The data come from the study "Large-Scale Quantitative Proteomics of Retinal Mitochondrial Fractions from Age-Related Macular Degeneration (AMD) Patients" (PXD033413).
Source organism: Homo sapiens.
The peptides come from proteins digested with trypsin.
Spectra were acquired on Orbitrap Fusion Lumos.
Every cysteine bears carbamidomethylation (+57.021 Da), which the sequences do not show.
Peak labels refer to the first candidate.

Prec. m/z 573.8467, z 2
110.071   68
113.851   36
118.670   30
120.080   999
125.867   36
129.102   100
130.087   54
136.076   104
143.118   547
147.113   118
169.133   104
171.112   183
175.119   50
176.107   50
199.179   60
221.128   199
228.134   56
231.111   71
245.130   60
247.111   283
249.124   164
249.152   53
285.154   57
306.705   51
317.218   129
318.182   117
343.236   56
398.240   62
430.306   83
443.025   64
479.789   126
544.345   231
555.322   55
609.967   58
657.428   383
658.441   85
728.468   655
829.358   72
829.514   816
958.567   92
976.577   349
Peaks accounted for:
147.11  y1 +K
317.22  y3 +GL
430.31  y4 +L
544.35  y5 +N
657.43  y6 +I
728.47  y7 +A
829.51  y8 +T
976.58  y9 +F
171.11  b2 +GL
318.18  b3 +F
129.10  y1-H2O
130.09  y1-NH3
958.57  y9-H2O
479.79  y9-H2O^2
143.12  a2
221.13  int. FT-CO
228.13  int. IN
231.11  int. FT-H2O
249.12  int. FT
285.15  int. NLG
398.24  int. INLG
120.08  immonium F
Ranking:
* GLFTAINLGLK: 99%
Intensity explained: 80% | Backbone bonds with an ion: 8 of 10 | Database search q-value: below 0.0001 | Precursor neutral mass: 1145.679 Da | Order taken from the database: G1-L2, G9-L10